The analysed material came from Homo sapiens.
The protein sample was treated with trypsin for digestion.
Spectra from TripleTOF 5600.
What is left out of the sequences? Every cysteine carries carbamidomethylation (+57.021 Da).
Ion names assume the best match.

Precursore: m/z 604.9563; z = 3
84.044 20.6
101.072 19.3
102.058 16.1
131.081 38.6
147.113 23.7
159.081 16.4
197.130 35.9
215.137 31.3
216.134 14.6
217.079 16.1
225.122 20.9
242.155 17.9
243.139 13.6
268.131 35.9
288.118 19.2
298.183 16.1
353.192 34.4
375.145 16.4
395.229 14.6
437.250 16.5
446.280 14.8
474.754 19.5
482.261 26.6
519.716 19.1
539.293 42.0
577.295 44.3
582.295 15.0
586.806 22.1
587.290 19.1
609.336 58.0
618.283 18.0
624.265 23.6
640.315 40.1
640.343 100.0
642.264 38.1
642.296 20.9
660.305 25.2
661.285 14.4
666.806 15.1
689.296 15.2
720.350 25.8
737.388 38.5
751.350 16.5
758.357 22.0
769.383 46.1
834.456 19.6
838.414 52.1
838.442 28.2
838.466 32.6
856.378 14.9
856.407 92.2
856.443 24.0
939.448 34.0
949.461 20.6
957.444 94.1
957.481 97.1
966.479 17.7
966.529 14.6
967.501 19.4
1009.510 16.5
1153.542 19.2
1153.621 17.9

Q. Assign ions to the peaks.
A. {"imm E-H2O": 84.044, "imm E": 102.058, "a2": 131.081, "y1": 147.113, "b2": 159.081, "PV internal": 197.130, "ES internal": 217.079, "b3": 288.118, "b4": 375.145, "y3": 395.229, "y4": 482.261, "y5": 539.293, "y11²⁺": 577.295, "y6": 640.343, "b7-H2O": 642.264, "b7": 660.305, "y7-H2O": 751.350, "y7": 769.383, "b9-H2O": 838.414, "b9": 856.407, "b10-H2O": 939.448, "b10": 957.444, "y11": 1153.542}

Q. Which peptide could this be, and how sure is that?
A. SAESPTSPVTSETGSTFK
Estimated confidence: confident, 99%
Competing matches: -

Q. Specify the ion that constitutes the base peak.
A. m/z 640.343 corresponds to y6, i.e. the last 6 residues (TGSTFK), charge 1+.